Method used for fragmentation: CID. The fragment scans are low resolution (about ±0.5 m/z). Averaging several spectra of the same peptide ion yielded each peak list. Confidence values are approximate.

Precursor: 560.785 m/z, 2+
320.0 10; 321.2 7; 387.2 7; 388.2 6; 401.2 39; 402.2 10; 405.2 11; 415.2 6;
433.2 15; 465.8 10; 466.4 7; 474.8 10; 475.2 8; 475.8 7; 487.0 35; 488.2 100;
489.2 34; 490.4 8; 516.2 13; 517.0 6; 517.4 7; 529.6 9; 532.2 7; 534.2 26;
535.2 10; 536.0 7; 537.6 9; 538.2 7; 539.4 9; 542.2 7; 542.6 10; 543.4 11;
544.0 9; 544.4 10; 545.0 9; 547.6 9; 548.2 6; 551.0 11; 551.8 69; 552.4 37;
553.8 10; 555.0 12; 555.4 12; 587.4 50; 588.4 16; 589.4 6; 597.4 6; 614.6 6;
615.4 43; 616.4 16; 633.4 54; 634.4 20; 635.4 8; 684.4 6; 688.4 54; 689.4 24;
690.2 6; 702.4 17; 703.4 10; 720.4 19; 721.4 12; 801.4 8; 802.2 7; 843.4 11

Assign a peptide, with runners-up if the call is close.
GDFLTVSPER 99%

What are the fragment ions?
b3+ = 320.0; y3+ = 401.2; y3+ M+1 = 402.2; a4+ = 405.2; b4-H2O+ = 415.2; b4+ = 433.2; y8++ = 474.8; y4+ = 488.2; y4+ M+1 = 489.2; b5-H2O+ = 516.2; b5+ = 534.2; b5+ M+1 = 535.2; parent-H2O++ = 551.8; y5+ = 587.4; y5+ M+1 = 588.4; b6+ = 633.4; b6+ M+1 = 634.4; y6+ = 688.4; y6+ M+1 = 689.4; b7-H2O+ = 702.4; b7-H2O+ M+1 = 703.4; b7+ = 720.4; y7+ = 801.4

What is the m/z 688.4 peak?
m/z 688.4 is identified as y6+, representing the last 6 residues (TVSPER), charge 1+.